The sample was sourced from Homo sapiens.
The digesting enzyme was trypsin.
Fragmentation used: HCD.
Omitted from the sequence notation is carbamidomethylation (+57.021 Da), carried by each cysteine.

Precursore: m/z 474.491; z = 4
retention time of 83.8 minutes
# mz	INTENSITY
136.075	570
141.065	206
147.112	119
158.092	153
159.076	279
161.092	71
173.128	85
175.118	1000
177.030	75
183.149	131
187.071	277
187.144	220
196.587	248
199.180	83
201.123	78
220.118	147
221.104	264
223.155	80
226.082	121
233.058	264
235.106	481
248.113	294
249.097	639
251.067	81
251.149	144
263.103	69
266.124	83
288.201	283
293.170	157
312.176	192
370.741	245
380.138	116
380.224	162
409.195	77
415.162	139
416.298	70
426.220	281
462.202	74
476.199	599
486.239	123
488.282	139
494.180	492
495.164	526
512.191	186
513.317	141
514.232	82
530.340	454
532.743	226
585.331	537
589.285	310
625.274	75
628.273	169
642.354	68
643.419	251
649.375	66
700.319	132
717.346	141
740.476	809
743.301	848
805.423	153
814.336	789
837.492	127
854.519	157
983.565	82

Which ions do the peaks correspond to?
{"175.118": "y1", "288.201": "y2", "416.298": "y3", "530.340": "y4", "643.419": "y5", "740.476": "y6", "370.741": "y6++", "854.519": "y7", "983.565": "y8", "266.124": "b2", "512.191": "b4", "625.274": "b5", "158.092": "y1-NH3", "513.317": "y4-NH3", "837.492": "y7-NH3", "248.113": "b2-H2O", "249.097": "b2-NH3", "380.138": "b3-NH3", "494.180": "b4-H2O", "495.164": "b4-NH3"}

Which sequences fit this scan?
- QHMDITGEENPLNKLR, 0.99

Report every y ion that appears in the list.
y1, y2, y3, y4, y5, y6, y7 and y8.

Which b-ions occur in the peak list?
b2, b4 and b5.